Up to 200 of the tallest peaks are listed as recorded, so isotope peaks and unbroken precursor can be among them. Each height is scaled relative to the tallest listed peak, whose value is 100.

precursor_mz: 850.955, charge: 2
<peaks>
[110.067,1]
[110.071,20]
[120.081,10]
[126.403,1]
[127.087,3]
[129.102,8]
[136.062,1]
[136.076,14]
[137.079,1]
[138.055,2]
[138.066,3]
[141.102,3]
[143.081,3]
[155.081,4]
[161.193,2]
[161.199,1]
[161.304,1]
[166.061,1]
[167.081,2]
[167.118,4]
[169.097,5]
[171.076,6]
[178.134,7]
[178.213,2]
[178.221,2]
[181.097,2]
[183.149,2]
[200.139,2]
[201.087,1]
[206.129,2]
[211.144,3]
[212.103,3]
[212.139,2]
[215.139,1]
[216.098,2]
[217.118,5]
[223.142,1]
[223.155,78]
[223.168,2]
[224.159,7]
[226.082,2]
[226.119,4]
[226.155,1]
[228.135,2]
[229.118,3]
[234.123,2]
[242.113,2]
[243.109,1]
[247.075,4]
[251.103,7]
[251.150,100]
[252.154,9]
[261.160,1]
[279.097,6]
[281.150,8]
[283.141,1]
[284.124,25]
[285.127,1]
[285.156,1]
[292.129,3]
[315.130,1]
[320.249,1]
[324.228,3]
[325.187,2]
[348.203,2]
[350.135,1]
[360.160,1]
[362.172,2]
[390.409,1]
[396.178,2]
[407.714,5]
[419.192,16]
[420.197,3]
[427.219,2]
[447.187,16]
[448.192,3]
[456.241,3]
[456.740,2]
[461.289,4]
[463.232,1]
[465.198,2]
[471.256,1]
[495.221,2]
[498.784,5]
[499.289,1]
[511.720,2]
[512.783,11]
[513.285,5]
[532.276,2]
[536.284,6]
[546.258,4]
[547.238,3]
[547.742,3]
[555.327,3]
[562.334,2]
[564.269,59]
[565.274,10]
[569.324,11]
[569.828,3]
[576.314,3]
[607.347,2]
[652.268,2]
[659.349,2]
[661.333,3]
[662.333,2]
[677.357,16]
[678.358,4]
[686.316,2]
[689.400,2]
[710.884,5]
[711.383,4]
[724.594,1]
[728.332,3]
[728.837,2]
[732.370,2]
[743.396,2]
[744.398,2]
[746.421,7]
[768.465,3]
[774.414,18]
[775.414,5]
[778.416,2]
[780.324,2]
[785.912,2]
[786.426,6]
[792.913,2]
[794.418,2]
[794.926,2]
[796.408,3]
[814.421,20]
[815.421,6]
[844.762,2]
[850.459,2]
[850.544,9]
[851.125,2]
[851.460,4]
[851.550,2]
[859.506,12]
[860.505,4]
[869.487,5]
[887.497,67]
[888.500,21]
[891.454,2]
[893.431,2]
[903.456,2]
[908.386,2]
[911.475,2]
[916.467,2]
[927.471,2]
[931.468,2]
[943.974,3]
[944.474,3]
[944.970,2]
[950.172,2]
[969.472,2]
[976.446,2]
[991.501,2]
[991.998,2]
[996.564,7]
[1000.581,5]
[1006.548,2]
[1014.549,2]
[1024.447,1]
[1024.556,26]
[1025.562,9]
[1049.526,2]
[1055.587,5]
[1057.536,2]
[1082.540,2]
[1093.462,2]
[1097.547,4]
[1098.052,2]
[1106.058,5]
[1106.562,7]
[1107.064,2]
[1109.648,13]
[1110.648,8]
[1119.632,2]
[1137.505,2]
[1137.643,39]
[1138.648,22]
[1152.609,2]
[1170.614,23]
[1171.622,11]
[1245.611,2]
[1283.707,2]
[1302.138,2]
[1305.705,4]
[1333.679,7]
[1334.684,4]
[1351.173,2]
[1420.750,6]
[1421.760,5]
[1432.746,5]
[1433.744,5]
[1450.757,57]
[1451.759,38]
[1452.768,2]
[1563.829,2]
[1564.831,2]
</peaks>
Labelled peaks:
y2 +YV 281.15
y3 +D 396.18
y5 +PA 564.27
y13 1450.76
y14 +L 1563.83
b2 +HL 251.15
b3 +P 348.20
b5 +TL 562.33
b6 +D 677.36
b7 +H 814.42
b7²⁺ 407.71
b8 +P 911.48
b8²⁺ 456.24
b9 +I 1024.56
b9²⁺ 512.78
b10 +I 1137.64
b10²⁺ 569.32
b13 +PAD 1420.75
b13²⁺ 710.88
y5-H2O 546.26
y13-H2O 1432.75
b6-H2O 659.35
b7-H2O 796.41
b9-H2O 1006.55
b10-H2O 1119.63
a2 223.16
a7 786.43
a9 996.56
a10 1109.65
PA-CO internal 141.10
PA internal 169.10
LP-CO internal 183.15
LP internal 211.14
TL internal 215.14
LD internal 229.12
DY-CO internal 251.10
DY internal 279.10
PAD internal 284.12
PII internal 324.23
ADY internal 350.14
PTLD internal 427.22
PADY internal 447.19
HPII internal 461.29
LDHP internal 463.23
PIIPAD internal 607.35
PTLDHP internal 661.33
H immonium 110.07
Y immonium 136.08
Y immonium+i 137.08
a2+i 224.16
b2+i 252.15
PAD internal+i 285.13
PADY internal+i 448.19
b8²⁺+i 456.74
b9²⁺+i 513.29
y5+i 565.27
b10²⁺+i 569.83
PTLDHP internal+i 662.33
b6+i 678.36
b13²⁺+i 711.38
b7+i 815.42
b9+i 1025.56
a10+i 1110.65
b10+i 1138.65
b13+i 1421.76
y13-H2O+i 1433.74
y13+i 1451.76
y13+2i 1452.77
y14+i 1564.83
Proposed peptides:
1. HLPTLDHPIIPADYV | 0.99
Modifications: none; Elemental formula: C80H121N19O22; Calculated mass: 1699.8934 Da; Explained intensity: 61%; Organism: Homo sapiens; Precursor neutral mass: 1699.895 Da

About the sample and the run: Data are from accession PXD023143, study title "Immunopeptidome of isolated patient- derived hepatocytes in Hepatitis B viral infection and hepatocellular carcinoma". The sample was obtained from Homo sapiens. Conditions of this sample: extract: HLA-I bound peptides (immunoprecipitation). There was no protease digestion in this experiment. For these measurements the instrument was Orbitrap Fusion Lumos and fragmentation was done by HCD.